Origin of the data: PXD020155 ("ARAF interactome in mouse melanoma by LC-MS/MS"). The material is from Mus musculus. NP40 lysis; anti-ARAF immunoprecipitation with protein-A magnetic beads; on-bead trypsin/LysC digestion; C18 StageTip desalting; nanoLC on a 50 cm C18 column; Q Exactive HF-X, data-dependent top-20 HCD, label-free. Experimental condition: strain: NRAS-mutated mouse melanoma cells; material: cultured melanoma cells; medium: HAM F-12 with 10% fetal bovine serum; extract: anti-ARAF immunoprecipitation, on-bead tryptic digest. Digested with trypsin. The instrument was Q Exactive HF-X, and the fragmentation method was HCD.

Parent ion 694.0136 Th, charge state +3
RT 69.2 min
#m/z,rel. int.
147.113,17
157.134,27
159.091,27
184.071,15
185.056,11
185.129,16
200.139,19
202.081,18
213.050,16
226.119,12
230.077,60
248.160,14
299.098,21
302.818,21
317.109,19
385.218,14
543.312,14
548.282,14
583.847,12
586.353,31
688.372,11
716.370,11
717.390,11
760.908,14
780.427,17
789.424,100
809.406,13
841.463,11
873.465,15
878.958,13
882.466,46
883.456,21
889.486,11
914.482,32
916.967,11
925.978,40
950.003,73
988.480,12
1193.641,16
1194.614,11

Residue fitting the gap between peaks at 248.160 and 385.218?
Observed difference: 137.058. Matching residue: histidine (H). Residue mass: 137.059.

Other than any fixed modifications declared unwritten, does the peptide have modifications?
Nope.

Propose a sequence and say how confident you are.
NDSWGSFDLRAAIVYHTK (prob. 99%)

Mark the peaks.
147.113: y1; 157.134: internal-AI-CO; 159.091: W immonium; 185.129: internal-AI; 202.081: a2; 213.050: b2-NH3; 230.077: b2; 248.160: y2; 299.098: b3-H2O; 317.109: b3; 385.218: y3; 548.282: y4; 586.353: y10++; 717.390: y12++; 760.908: y13++; 780.427: y14-H2O++; 789.424: y14++; 873.465: y15-H2O++; 882.466: y15++; 916.967: y16-H2O++; 925.978: y16++

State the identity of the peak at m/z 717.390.
Assignment for m/z 717.390: y12++, i.e. the last 12 residues (FDLRAAIVYHTK), charge 2+.